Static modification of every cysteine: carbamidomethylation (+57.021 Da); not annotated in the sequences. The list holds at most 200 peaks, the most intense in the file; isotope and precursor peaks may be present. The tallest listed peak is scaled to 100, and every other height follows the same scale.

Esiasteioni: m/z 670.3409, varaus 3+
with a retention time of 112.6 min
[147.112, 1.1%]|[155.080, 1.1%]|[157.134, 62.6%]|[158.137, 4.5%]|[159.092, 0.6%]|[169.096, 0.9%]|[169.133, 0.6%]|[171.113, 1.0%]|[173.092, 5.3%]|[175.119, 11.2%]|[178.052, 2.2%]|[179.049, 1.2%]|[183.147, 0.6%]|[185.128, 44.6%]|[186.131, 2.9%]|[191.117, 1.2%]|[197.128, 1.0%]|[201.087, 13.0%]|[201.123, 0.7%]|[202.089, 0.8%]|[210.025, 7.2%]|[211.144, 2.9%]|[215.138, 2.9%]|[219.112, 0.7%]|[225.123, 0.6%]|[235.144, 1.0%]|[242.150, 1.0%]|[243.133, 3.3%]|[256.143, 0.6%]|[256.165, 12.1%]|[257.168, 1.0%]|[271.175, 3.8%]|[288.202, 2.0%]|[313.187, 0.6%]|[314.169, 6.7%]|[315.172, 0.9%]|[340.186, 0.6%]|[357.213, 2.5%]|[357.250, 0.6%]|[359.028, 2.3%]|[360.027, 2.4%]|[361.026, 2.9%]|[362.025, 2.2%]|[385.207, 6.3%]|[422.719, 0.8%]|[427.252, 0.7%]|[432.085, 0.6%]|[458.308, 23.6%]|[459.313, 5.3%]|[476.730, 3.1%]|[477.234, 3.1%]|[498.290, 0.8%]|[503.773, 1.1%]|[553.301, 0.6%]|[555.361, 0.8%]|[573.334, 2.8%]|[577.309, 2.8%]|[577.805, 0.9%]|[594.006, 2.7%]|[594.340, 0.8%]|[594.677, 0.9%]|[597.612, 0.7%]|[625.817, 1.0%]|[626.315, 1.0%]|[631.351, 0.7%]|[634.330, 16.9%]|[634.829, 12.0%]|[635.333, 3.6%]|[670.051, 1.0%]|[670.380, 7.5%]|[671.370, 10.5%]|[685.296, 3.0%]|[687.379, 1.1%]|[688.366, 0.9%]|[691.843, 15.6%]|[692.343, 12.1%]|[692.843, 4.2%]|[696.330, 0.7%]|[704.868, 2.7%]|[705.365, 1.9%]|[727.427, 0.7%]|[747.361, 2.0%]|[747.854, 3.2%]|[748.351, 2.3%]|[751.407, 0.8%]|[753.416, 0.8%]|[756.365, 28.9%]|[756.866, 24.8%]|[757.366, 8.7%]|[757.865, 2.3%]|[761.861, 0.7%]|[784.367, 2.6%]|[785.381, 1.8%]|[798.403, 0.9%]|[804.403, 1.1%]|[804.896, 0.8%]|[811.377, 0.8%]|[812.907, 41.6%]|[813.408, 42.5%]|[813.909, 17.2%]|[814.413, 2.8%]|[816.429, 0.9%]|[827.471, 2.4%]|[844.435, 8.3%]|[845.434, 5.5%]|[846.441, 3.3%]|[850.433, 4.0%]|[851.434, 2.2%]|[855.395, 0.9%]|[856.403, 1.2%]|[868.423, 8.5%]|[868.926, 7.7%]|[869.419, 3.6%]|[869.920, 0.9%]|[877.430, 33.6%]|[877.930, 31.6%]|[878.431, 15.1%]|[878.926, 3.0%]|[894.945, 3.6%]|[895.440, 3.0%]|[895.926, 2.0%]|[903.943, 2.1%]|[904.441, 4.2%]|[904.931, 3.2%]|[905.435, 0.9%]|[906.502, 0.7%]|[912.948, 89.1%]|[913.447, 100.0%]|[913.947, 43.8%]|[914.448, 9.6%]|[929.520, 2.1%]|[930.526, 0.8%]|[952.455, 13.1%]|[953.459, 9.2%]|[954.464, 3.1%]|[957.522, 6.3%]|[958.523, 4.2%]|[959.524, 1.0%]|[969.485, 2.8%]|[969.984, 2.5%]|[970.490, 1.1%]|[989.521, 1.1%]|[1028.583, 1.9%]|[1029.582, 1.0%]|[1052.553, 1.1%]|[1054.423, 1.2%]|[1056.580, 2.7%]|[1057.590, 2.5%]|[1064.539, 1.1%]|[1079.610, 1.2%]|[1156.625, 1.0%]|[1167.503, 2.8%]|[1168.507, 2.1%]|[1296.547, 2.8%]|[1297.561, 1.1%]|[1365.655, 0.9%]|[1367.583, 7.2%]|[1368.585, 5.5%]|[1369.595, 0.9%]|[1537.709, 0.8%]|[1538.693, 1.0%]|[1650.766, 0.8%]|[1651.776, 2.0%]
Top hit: ALAELEDNFRYNDAVIR (confidence 0.99)
Mods: none | Monoisotopic mass: 2008.0014 Da | Precursor mass error: -0.3 ppm | Share of listed intensity explained: 80% | Cleavages seen: 15 of 16 | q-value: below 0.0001 | From protein: Small ribosomal subunit protein bS6 (rpsF, Q9HUM9) | Species: Pseudomonas aeruginosa | Order not shown by the fragments: A14-V15
Peak identities:
  157.134 a2
  158.137 a2+i
  171.113 internal-AV
  173.092 internal-AE-CO
  175.119 y1
  185.128 b2
  186.131 b2+i
  201.087 internal-AE
  202.089 internal-AE+i
  215.138 internal-EL-CO
  225.123 internal-EL-H2O
  243.133 internal-EL
  256.165 b3
  257.168 b3+i
  271.175 y2-NH3
  288.202 y2
  314.169 internal-LAE
  315.172 internal-LAE+i
  357.213 a4
  385.207 b4
  427.252 internal-LAEL
  458.308 y4
  459.313 y4+i
  498.290 b5
  503.773 y8^2
  573.334 y5
  577.309 y9^2
  577.805 y9^2+i
  625.817 y10-NH3^2
  626.315 y10-NH3^2+i
  634.330 y10^2
  634.829 y10^2+i
  635.333 y10^2+2i
  687.379 y6
  691.843 y11^2
  692.343 y11^2+i
  692.843 y11^2+2i
  747.361 y12-H2O^2
  747.854 y12-NH3^2
  748.351 y12-NH3^2+i
  756.365 y12^2
  756.866 y12^2+i
  757.366 y12^2+2i
  757.865 y12^2+3i
  812.907 y13^2
  813.408 y13^2+i
  813.909 y13^2+2i
  814.413 y13^2+3i
  850.433 y7
  851.434 y7+i
  856.403 b8
  868.423 y14-H2O^2
  868.926 y14-H2O^2+i
  877.430 y14^2
  877.930 y14^2+i
  878.431 y14^2+2i
  878.926 y14^2+3i
  903.943 y15-H2O^2
  904.441 y15-NH3^2
  912.948 y15^2
  913.447 y15^2+i
  913.947 y15^2+2i
  914.448 y15^2+3i
  969.485 y16^2
  969.984 y16^2+i
  970.490 y16^2+2i
  989.521 y8-NH3
  1365.655 y11-NH3

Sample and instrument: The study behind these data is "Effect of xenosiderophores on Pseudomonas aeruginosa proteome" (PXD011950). Taxonomy: Pseudomonas aeruginosa PAO1. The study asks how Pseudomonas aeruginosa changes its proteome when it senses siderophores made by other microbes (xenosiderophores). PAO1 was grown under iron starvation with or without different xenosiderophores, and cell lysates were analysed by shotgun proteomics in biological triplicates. Conditions of this sample: strain: PAO1; material: cell lysate; medium: iron-starvation medium. The digest was prepared with trypsin. Instrument used: Q Exactive.